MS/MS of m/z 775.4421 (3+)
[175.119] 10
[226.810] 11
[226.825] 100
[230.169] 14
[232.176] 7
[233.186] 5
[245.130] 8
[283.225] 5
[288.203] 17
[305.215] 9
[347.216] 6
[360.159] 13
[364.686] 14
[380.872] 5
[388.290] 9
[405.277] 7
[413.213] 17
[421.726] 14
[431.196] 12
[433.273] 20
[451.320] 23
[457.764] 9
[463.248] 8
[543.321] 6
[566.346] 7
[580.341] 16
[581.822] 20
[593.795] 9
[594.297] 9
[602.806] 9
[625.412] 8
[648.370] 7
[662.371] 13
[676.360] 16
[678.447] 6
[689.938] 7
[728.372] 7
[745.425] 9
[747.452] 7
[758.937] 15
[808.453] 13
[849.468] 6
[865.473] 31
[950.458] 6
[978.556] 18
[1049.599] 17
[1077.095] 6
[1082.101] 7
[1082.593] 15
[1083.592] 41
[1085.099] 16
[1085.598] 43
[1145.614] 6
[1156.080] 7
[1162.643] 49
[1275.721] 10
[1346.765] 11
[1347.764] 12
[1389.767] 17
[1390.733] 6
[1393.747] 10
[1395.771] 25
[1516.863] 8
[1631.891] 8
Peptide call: (+304.21)-QFIDGLALPEEEK(+304.21)AR
Confidence: 0.99
Runners-up: n/a
Modifications: a TMTpro tag on the N-terminus and a TMTpro tag on K13
Theoretical neutral mass: 2323.3033 Da
Mass error: +0.5 ppm
Share of listed intensity explained: 31%
Cleavages seen: 9 of 14
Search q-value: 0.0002
Annotated peaks:
* 175.119 = y1
* 305.215 = whole tag
* 405.277 = a1
* 433.273 = b1
* 580.341 = b2
* 581.822 = y7^2+
* 758.937 = y11^2+
* 808.453 = b4
* 865.473 = b5
* 978.556 = b6
* 1049.599 = b7
* 1145.614 = y7-17
* 1162.643 = y7
* 1275.721 = y8
* 1346.765 = y9
* 1347.764 = y9 isotope
* 1516.863 = y11
* 1631.891 = y12

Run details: The digest was prepared with trypsin. Spectra from Orbitrap Fusion Lumos.